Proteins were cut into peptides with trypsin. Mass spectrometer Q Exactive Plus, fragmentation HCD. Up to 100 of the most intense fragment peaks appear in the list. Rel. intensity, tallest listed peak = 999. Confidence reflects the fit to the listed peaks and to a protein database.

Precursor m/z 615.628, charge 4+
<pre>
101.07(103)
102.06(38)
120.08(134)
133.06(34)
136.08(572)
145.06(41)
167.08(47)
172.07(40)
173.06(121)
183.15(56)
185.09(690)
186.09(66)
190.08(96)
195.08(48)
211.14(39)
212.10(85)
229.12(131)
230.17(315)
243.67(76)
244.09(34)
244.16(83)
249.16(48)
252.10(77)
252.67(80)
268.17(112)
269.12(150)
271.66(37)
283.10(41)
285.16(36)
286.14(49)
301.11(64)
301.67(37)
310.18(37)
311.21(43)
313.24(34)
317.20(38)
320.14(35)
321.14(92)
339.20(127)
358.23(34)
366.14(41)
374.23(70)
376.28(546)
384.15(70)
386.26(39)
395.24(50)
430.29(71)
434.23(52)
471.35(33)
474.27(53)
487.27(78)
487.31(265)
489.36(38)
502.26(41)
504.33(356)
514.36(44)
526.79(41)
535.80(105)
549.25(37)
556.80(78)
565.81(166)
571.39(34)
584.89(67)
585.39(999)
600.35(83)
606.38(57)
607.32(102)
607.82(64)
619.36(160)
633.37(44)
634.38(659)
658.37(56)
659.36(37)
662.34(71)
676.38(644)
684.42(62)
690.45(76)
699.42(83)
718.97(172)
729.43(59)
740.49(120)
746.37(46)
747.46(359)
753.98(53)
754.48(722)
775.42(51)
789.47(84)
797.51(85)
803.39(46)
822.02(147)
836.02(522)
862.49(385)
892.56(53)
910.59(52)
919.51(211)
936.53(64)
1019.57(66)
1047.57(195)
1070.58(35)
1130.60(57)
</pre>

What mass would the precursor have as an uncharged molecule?
2458.483 Da [(m/z − 1.00728) × 4].

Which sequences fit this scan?
  (tmt)-QEIVIK(tmt)PLGAYLGDQK(tmt) (99%)

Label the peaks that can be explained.
101.07 is Imm-Q, 102.06 is Imm-E, 136.08 is Imm-Y, 145.06 is int. GD-CO, 173.06 is int. GD, 183.15 is int. PL-CO, 211.14 is int. PL, 230.17 is whole tag, 244.09 is int. DQ, 244.16 is y2-NH3++, 252.67 is y2++, 268.17 is int. PLG, 286.14 is int. LGD, 301.11 is int. GDQ, 301.67 is y3-NH3++, 310.18 is y3++, 339.20 is int. PLGA, 358.23 is b1, 376.28 is y1, 395.24 is y5++, 471.35 is int. IK(tmt), 487.27 is b2, 487.31 is y2-NH3, 502.26 is int. PLGAY, 504.33 is y2, 585.39 is b6++, 600.35 is b3, 619.36 is y3, 658.37 is y4-H2O, 659.36 is y4-NH3, 676.38 is y4, 690.45 is b8++, 699.42 is b4, 718.97 is b9++, 754.48 is b10++, 789.47 is y5, 836.02 is b11++, 892.56 is b12++
Looks chimeric with: (tmt)-DM(ox)GLIPGTEIEVIGR (3+, m/z 615.67): 549.25 is b3, 662.34 is b4, 775.42 is b5, 1070.58 is y10